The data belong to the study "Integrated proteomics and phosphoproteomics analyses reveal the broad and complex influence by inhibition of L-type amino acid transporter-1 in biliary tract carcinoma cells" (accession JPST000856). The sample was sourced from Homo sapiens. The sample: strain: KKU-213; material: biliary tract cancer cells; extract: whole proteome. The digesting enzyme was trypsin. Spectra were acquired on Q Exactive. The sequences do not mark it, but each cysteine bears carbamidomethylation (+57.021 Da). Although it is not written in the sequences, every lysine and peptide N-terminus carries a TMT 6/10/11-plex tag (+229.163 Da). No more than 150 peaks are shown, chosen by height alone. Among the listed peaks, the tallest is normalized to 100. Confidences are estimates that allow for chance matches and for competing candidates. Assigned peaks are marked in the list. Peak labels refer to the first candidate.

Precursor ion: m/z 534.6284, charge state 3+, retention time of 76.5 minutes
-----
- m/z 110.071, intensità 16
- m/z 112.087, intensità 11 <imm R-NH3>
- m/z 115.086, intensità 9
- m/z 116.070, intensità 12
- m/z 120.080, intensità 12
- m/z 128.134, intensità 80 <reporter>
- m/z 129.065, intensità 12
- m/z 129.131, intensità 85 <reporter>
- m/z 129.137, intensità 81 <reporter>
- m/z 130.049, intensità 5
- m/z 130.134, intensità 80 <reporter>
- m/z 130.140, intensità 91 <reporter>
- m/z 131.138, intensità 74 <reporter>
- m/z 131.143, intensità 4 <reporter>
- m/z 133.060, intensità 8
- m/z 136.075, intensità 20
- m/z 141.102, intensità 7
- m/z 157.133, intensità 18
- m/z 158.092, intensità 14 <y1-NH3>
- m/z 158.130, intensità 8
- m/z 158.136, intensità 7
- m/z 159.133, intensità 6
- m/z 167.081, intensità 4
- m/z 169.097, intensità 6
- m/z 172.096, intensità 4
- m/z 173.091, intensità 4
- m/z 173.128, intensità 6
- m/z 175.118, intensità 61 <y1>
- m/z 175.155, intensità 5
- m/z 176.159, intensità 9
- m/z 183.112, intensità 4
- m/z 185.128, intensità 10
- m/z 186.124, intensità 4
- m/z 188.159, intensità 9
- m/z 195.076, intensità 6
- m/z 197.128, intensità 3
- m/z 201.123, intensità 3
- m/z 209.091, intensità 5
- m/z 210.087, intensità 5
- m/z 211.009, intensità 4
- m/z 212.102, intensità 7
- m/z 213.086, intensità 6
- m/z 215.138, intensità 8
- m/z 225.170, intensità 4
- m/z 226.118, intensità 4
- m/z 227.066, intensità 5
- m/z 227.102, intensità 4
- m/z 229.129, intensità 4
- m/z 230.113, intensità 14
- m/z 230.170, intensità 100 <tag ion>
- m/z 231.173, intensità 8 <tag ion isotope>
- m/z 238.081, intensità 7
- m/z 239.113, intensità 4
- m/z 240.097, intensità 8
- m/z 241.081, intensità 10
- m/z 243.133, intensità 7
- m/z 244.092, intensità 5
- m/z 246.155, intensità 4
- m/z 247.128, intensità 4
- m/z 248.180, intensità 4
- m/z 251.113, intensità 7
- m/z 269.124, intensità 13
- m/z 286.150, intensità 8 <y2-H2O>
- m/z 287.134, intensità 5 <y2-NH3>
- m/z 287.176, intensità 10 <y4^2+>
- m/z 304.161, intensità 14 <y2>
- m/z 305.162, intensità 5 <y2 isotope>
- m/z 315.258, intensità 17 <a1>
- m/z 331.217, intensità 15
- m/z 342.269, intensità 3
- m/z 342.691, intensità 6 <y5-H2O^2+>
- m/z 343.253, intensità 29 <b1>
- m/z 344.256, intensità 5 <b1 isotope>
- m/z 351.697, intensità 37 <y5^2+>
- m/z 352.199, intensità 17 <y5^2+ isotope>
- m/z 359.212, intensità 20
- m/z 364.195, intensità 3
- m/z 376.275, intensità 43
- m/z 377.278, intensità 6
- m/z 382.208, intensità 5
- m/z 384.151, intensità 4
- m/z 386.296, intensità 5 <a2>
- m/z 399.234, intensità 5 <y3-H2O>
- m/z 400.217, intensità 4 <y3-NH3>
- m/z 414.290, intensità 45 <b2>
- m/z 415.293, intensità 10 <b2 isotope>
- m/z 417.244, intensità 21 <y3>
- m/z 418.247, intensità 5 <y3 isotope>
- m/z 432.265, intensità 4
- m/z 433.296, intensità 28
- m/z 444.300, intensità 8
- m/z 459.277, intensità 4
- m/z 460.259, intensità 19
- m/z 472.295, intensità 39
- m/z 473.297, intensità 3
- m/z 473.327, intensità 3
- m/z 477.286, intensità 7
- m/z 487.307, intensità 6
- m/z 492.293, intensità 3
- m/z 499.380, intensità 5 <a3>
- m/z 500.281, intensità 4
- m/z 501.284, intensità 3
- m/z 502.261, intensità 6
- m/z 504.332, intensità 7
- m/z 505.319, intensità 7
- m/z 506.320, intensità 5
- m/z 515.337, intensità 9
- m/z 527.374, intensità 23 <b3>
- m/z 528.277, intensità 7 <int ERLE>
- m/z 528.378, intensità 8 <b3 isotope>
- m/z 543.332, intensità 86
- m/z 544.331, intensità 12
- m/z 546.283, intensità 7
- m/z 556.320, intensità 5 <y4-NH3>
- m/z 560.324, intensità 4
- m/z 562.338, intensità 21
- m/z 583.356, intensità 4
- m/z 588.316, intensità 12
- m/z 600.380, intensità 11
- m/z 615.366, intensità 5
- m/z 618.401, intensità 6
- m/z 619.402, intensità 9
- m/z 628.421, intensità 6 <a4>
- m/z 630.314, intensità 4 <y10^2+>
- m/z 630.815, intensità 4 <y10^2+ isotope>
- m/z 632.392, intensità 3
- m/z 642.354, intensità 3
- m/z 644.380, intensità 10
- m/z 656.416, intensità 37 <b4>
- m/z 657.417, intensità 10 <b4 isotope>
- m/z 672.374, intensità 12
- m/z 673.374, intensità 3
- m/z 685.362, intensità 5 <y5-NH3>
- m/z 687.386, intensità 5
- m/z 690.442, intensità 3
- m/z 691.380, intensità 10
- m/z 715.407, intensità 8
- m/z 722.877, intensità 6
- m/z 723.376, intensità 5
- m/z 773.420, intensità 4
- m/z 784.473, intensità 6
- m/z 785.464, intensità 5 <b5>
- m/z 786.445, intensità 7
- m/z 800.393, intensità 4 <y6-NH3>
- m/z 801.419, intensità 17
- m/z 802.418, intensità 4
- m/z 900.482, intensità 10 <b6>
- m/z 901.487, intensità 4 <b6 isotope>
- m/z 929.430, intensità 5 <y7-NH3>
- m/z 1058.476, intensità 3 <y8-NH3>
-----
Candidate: IALEEDERLER
How sure: high, 99%
Runners-up: none found
PTMs: only the fixed ones | Monoisotopic mass: 1600.8623 Da | Precursor mass error: +0.6 ppm | Intensity explained: 54% | From protein: EH domain-binding protein 1-like protein 1 (EHBP1L1, Q8N3D4) | Protein's organism: Homo sapiens | Neutral mass: 1600.863 Da | Residues the ladder does not order: none